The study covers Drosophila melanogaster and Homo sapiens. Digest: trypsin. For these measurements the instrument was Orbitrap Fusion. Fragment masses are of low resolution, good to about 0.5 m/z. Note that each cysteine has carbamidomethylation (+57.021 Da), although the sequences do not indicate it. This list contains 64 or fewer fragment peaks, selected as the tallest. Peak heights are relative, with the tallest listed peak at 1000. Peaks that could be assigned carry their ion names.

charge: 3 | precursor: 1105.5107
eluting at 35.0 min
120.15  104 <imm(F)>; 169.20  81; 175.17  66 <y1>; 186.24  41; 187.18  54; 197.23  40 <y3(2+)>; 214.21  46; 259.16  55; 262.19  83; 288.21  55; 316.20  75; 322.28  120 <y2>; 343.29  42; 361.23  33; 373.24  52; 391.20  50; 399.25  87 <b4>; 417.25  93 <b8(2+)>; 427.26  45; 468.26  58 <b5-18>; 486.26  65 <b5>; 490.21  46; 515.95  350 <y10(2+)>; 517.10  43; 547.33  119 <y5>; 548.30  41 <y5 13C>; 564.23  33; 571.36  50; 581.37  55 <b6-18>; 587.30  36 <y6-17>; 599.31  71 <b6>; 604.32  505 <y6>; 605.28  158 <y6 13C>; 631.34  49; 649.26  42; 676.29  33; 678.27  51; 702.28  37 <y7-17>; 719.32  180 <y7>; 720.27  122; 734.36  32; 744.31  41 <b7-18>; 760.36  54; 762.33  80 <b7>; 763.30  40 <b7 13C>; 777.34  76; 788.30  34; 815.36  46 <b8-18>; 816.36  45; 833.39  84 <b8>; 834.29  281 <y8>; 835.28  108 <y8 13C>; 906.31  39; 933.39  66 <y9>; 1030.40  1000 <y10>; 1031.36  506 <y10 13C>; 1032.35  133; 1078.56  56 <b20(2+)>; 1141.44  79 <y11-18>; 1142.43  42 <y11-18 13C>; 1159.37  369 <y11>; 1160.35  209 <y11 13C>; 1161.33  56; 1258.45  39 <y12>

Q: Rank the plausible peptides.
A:
* LGLDSLYAGCTEVTGEEFNVEPVDDGPGAFR (prob. 0.99)